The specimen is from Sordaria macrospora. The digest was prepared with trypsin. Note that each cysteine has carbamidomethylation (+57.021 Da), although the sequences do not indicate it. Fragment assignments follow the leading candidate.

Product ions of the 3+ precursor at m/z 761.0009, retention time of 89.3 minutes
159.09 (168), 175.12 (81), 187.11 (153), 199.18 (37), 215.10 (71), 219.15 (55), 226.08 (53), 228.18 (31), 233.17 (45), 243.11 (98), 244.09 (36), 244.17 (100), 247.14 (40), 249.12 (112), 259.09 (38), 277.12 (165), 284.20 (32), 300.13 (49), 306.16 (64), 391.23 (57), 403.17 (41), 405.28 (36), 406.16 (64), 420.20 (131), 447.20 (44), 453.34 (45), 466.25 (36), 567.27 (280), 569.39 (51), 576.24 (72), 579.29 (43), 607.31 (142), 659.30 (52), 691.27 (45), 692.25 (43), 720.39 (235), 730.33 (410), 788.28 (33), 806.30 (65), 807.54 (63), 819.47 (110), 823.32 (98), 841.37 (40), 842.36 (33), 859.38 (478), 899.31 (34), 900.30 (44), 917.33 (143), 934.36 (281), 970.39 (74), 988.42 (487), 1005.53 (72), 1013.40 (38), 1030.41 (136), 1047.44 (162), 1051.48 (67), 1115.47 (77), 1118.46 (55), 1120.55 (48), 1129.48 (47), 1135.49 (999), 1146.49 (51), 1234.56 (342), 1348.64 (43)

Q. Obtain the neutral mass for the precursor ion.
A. 2279.981 Da, the result of (m/z minus 1.00728) times 3.

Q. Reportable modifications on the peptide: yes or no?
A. Nope.

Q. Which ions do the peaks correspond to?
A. y1 175.12, y2 306.16, y3 420.20, y4 567.27, y5 730.33, y6 859.38, y7 988.42, y8 1135.49, y9 1234.56, b2 243.11, b3 300.13, b4 447.20, b5 576.24, b6 691.27, b7 806.30, b8 934.36, b9 1047.44, b10 1146.49, y3-NH3 403.17, y6-H2O 841.37, y6-NH3 842.36, y8-NH3 1118.46, b2-NH3 226.08, b7-H2O 788.28, b8-NH3 917.33, b9-NH3 1030.41, b10-NH3 1129.48, internal-VF-CO 219.15, internal-DQ 244.09, internal-VF 247.14, internal-FE-CO 249.12, internal-EE 259.09, internal-FE 277.12, internal-FEE 406.16

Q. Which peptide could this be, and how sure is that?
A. NQGFEDDQIVFEEYFNMR
Estimated confidence: secure
Probably co-isolated: DVSSWDTENQDWVITDFPK/3 at m/z 761.35, with b2 215.10, y2 244.17, y3 391.23, y5 607.31, y6 720.39, y7 819.47, y8 1005.53